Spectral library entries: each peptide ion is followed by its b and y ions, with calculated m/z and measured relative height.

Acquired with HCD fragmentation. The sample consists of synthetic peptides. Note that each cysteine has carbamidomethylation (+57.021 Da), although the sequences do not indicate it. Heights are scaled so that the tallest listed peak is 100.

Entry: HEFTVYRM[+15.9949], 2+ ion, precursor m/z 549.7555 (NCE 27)
- 166.053	4 (y1)
- 267.109	100 (b2)
- 322.154	2 (y2)
- 414.177	13 (b3)
- 467.233	10 (b7(2+))
- 485.218	9 (y3)
- 515.225	4 (b4)
- 584.286	8 (y4)
- 614.293	4 (b5)
- 685.334	23 (y5)
- 777.357	2 (b6)
- 832.402	88 (y6)
- 933.458	1 (b7)
- 961.445	43 (y7)

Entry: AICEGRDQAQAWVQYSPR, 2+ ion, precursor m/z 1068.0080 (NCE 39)
- 175.119	67 (y1)
- 185.128	32 (b2)
- 272.172	85 (y2)
- 345.159	45 (b3)
- 359.204	50 (y3)
- 522.267	53 (y4)
- 565.256	19 (b10(2+))
- 650.326	68 (y5)
- 687.324	30 (b6)
- 749.394	42 (y6)
- 802.351	100 (b7)
- 831.411	61 (y14(2+))
- 935.473	58 (y7)
- 975.947	24 (y16(2+))
- 1001.447	21 (b9)
- 1006.510	68 (y8)
- 1129.505	41 (b10)
- 1134.569	45 (y9)
- 1200.543	89 (b11)
- 1205.606	75 (y10)
- 1333.665	75 (y11)
- 1386.622	55 (b12)
- 1448.692	41 (y12)
- 1485.690	18 (b13)
- 1613.749	15 (b14)

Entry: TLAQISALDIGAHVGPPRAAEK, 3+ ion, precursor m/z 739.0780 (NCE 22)
- 147.113	2 (y1)
- 215.139	40 (b2)
- 286.176	14 (b3)
- 414.235	21 (b4)
- 527.319	20 (b5)
- 531.296	2 (y10(2+))
- 566.815	2 (y11(2+))
- 595.325	4 (y12(2+))
- 614.351	5 (b6)
- 646.354	2 (b13(2+))
- 651.867	9 (y13(2+))
- 685.388	2 (b7)
- 709.381	10 (y14(2+))
- 765.923	16 (y15(2+))
- 801.442	22 (y16(2+))
- 825.458	3 (y8)
- 844.958	100 (y17(2+))
- 901.500	46 (y18(2+))
- 965.529	24 (y19(2+))
- 1001.047	64 (y20(2+))

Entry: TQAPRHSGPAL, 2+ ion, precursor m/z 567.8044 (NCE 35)
- 132.102	2 (y1)
- 203.139	4 (y2)
- 230.114	100 (b2)
- 300.192	23 (y3)
- 301.151	24 (b3)
- 346.185	3 (b6(2+))
- 357.213	5 (y4)
- 389.701	4 (b7(2+))
- 417.733	7 (y8(2+))
- 418.212	36 (b8(2+))
- 444.245	5 (y5)
- 453.251	12 (y9(2+))
- 466.738	25 (b9(2+))
- 502.257	19 (b10(2+))
- 517.281	3 (y10(2+))
- 554.305	14 (b5)
- 581.304	7 (y6)
- 691.363	16 (b6)
- 737.405	5 (y7)
- 778.395	9 (b7)
- 834.458	80 (y8)
- 835.417	65 (b8)
- 905.495	74 (y9)
- 1003.507	2 (b10)
- 1033.554	2 (y10)

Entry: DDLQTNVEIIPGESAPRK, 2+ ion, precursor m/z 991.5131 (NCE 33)
- 231.061	8 (b2)
- 344.145	15 (b3)
- 400.267	6 (y3)
- 471.304	3 (y4)
- 472.204	6 (b4)
- 558.336	13 (y5)
- 573.251	9 (b5)
- 687.294	2 (b6)
- 744.400	4 (y7)
- 786.363	9 (b7)
- 841.453	100 (y8)
- 915.405	3 (b8)
- 954.537	30 (y9)
- 1067.621	16 (y10)
- 1196.663	35 (y11)
- 1295.732	13 (y12)
- 1409.775	13 (y13)
- 1510.822	13 (y14)

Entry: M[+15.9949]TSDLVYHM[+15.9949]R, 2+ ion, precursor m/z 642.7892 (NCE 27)
- 175.119	11 (y1)
- 249.090	57 (b2)
- 322.154	23 (y2)
- 336.122	7 (b3)
- 361.176	3 (y5(2+))
- 417.718	6 (y6(2+))
- 451.149	36 (b4)
- 459.213	43 (y3)
- 475.232	5 (y7(2+))
- 482.216	3 (b8(2+))
- 518.748	21 (y8(2+))
- 564.233	22 (b5)
- 569.271	8 (y9(2+))
- 622.277	100 (y4)
- 663.302	15 (b6)
- 721.345	55 (y5)
- 826.365	5 (b7)
- 834.429	31 (y6)
- 949.456	28 (y7)
- 963.424	9 (b8)
- 1036.488	52 (y8)
- 1110.459	3 (b9)
- 1137.536	10 (y9)

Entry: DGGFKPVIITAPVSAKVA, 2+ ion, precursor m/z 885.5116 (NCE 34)
- 173.056	13 (b2)
- 189.123	7 (y2)
- 230.077	100 (b3)
- 317.218	50 (y3)
- 377.146	42 (b4)
- 388.255	11 (y4)
- 475.287	16 (y5)
- 505.241	13 (b5)
- 514.792	15 (b10(2+))
- 550.311	3 (b11(2+))
- 598.837	3 (b12(2+))
- 602.293	11 (b6)
- 671.409	39 (y7)
- 697.443	3 (y14(2+))
- 701.362	24 (b7)
- 742.446	9 (y8)
- 814.446	33 (b8)
- 827.998	3 (y17(2+))
- 840.988	9 (b17(2+))
- 843.493	8 (y9)
- 927.530	18 (b9)
- 956.578	8 (y10)
- 1028.578	8 (b10)
- 1069.662	4 (y11)
- 1099.615	33 (b11)
- 1168.730	2 (y12)
- 1196.667	1 (b12)
- 1265.783	22 (y13)
- 1295.736	3 (b13)

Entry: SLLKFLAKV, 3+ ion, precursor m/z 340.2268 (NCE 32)
- 118.086	19 (y1)
- 201.123	36 (b2)
- 246.181	100 (y2)
- 295.189	5 (b5(2+))
- 317.218	79 (y3)
- 353.237	16 (y6(2+))
- 430.302	34 (y4)
- 577.371	80 (y5)
- 589.371	18 (b5)
- 705.466	33 (y6)
- 818.550	5 (y7)

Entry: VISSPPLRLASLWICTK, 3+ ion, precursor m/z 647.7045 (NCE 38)
- 147.113	36 (y1)
- 213.160	54 (b2)
- 248.160	48 (y2)
- 408.191	100 (y3)
- 484.277	8 (b5)
- 517.821	19 (b10(2+))
- 521.275	30 (y4)
- 707.354	18 (y5)
- 729.419	20 (y12(2+))
- 777.945	38 (y13(2+))
- 821.461	9 (y14(2+))
- 864.977	57 (y15(2+))
- 921.519	10 (y16(2+))
- 1034.636	13 (b10)
- 1121.668	4 (b11)
- 1457.830	4 (y12)

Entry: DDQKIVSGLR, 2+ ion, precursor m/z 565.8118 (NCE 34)
- 175.119	44 (y1)
- 231.061	20 (b2)
- 288.203	5 (y2)
- 345.224	15 (y3)
- 359.120	17 (b3)
- 386.756	13 (y7(2+))
- 432.257	51 (y4)
- 450.785	13 (y8(2+))
- 487.215	7 (b4)
- 508.298	29 (y9(2+))
- 531.325	100 (y5)
- 600.299	18 (b5)
- 644.409	97 (y6)
- 699.367	6 (b6)
- 772.504	34 (y7)
- 786.399	3 (b7)
- 900.562	4 (y8)

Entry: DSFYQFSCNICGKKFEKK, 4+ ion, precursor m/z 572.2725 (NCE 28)
- 147.113	21 (y1)
- 203.066	21 (b2)
- 275.208	11 (y2)
- 350.135	15 (b3)
- 432.769	6 (y7(2+))
- 471.244	10 (y11(3+))
- 500.255	17 (y12(3+))
- 512.784	14 (y8(2+))
- 513.198	9 (b4)
- 549.278	28 (y13(3+))
- 551.319	48 (y4)
- 569.326	11 (y9(2+))
- 591.964	19 (y14(3+))
- 626.348	36 (y10(2+))
- 641.257	7 (b5)
- 646.318	51 (y15(3+))
- 695.341	32 (y16(3+))
- 706.363	45 (y11(2+))
- 749.879	73 (y12(2+))
- 823.413	100 (y13(2+))
- 887.442	28 (y14(2+))
- 968.974	8 (y15(2+))

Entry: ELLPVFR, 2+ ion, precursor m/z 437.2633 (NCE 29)
- 175.119	6 (y1)
- 243.134	22 (b2)
- 259.658	40 (y4(2+))
- 316.200	2 (y5(2+))
- 322.187	9 (y2)
- 356.218	1 (b3)
- 421.256	10 (y3)
- 518.309	100 (y4)
- 631.393	20 (y5)
- 744.477	1 (y6)